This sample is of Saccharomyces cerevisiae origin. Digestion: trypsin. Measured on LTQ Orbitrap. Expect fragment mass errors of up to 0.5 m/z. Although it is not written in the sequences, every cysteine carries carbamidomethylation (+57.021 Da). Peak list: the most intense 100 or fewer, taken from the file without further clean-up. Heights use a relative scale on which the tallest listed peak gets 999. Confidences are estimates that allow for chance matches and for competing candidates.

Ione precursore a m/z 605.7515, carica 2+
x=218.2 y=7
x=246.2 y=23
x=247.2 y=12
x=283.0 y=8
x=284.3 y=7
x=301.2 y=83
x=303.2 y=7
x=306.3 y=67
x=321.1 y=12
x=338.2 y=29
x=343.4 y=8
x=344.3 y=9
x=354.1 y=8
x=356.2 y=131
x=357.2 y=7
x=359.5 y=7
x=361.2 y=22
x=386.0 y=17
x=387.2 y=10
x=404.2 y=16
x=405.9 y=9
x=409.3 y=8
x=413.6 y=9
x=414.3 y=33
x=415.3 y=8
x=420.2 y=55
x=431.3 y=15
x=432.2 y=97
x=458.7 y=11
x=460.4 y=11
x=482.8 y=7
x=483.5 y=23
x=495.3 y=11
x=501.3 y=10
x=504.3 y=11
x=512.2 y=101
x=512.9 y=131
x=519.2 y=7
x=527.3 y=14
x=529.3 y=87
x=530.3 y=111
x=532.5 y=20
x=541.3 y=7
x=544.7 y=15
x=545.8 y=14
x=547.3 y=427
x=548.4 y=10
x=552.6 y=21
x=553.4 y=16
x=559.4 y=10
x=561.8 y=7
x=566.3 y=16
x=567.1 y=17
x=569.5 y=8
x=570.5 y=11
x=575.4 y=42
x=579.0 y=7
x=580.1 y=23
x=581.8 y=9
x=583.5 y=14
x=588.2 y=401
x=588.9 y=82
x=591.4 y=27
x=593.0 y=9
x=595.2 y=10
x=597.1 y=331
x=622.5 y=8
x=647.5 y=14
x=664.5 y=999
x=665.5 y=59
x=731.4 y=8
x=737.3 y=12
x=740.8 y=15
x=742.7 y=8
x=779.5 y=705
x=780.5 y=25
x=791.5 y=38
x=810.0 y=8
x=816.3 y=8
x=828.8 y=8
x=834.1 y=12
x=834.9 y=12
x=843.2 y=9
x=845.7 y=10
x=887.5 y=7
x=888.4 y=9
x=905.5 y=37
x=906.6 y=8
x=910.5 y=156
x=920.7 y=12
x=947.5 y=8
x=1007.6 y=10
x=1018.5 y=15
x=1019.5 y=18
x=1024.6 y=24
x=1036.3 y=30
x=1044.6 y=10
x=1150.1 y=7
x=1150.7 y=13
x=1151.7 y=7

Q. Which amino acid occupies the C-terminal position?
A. Arginine, symbol R.

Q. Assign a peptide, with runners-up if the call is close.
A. ADNMDPFNMR
Match confidence: 99%

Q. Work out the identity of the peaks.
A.
y2 306.3
y3 420.2
y5 664.5
y6 779.5
y7 910.5
y8 1024.6
y8²⁺ 512.9
b3 301.2
b4 432.2
b5 547.3
b7 791.5
b8 905.5
b9 1036.3
b4-H2O 414.3
b5-H2O 529.3
b5-NH3 530.3
precursor-H2O²⁺ 597.1
b5 13C 548.4
y5 13C 665.5
y6 13C 780.5
b8 13C 906.6

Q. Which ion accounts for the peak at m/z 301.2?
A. The peak at m/z 301.2 comes from b3, that is, the first 3 residues (ADN), charge 1+.

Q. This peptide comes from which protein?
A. Multisubstrate pseudouridine synthase 7 (PUS7, Q08647), residues 555 to 564.

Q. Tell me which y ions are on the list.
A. y2, y3, y5, y6, y7 and y8.